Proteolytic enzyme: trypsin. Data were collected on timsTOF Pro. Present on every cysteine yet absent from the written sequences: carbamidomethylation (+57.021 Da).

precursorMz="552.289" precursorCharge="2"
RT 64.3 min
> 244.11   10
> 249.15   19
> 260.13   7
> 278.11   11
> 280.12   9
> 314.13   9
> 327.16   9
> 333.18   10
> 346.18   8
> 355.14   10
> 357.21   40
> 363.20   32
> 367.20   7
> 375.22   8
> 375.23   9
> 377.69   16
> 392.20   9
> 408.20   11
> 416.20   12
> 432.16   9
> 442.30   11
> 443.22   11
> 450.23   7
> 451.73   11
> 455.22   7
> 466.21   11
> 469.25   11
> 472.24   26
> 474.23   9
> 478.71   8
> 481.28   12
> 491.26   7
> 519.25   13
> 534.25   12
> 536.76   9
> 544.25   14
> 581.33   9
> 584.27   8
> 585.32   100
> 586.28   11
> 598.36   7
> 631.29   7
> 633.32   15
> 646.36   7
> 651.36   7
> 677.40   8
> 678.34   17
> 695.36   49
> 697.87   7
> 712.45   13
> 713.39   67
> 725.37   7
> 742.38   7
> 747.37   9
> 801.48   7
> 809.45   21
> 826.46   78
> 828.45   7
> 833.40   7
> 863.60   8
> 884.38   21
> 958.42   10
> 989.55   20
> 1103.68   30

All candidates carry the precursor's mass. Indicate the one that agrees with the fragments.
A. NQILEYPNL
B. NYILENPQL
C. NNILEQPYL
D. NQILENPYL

Candidate B.

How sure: strong, 95%
Explained peaks:
357.21  y3
713.39  y6
826.46  y7
989.55  y8
278.11  b2
633.32  b5
747.37  b6
809.45  y7-NH3
363.20  a3